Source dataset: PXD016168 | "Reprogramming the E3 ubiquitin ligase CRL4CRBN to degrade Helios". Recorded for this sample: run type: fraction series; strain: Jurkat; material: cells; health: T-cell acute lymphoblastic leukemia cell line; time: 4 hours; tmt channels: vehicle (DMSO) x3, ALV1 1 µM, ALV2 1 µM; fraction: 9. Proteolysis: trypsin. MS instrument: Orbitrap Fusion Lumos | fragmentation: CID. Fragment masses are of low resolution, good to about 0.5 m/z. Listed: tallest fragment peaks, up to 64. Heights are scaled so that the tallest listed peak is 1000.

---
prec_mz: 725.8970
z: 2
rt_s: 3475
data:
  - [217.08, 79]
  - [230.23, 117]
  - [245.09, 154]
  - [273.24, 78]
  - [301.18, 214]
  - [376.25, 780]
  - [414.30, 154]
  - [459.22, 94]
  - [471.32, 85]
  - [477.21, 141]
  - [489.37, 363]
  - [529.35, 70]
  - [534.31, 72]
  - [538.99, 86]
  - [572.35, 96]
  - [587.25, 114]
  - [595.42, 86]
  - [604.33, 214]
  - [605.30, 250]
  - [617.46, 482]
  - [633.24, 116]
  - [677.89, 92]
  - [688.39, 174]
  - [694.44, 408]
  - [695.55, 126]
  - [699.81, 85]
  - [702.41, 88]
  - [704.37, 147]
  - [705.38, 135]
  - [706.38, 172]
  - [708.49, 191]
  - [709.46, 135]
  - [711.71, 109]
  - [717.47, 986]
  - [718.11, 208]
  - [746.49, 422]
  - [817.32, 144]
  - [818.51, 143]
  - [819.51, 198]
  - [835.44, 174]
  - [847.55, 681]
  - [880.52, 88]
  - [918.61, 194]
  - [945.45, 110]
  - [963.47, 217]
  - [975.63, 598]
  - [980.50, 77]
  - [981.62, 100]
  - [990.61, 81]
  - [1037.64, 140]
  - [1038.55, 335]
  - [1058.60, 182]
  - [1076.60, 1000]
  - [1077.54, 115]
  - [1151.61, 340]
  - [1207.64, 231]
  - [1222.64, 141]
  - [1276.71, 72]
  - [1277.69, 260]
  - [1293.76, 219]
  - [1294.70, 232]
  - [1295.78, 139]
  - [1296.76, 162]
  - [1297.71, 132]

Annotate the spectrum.
y6 633.24; y9 980.50; y10 1037.64; b1 301.18; b2 414.30; b3 471.32; b4 572.35; b9 1076.60; b11 1276.71; y9-NH3 963.47; b9-H2O 1058.60; a1 273.24; b9 isotope 1077.54

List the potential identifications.
[+229.1629]-ALGTFVGNSAER [high, 99%]

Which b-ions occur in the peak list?
b1, b2, b3, b4, b9 and b11.

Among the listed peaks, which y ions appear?
y6, y9 and y10.